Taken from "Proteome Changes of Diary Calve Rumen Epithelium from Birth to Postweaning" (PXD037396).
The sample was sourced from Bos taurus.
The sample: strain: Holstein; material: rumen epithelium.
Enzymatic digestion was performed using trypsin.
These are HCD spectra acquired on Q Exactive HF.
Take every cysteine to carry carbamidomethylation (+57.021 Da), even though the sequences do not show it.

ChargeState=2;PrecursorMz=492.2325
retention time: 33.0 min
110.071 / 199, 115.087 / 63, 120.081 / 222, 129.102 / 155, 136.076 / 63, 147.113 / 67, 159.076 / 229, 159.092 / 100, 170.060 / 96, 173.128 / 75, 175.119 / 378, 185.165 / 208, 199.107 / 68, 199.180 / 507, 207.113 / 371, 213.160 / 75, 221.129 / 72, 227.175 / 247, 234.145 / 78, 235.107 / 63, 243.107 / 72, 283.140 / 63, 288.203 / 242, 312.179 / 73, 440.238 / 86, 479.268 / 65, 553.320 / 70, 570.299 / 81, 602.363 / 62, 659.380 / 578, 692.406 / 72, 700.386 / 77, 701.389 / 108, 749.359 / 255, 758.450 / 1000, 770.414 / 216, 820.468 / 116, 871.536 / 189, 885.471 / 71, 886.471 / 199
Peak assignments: 175.119: y1+ +R | 288.203: y2+ +L | 749.359: y6+ | 235.107: b2+ +SF | 207.113: a2+ | 120.081: immonium F
Peptide call: SFSMQDLR (0.90)
Molecular formula: C41H66N12O14S; Monoisotopic mass: 982.4542 Da; Bonds covered: 3 of 7; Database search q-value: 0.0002; Protein match: Receptor expression-enhancing protein 4 (REEP4, Q3ZCI8); Neutral mass: 982.450 Da; Order not fixed by the main ion series: S1-F2, S3-D6
Probably co-isolated: ACNQLGQFLQHR/3 at m/z 491.24, with 312.179: y2+ | 440.238: y3+ | 553.320: y4+ | 700.386: y5+ | 885.471: y7+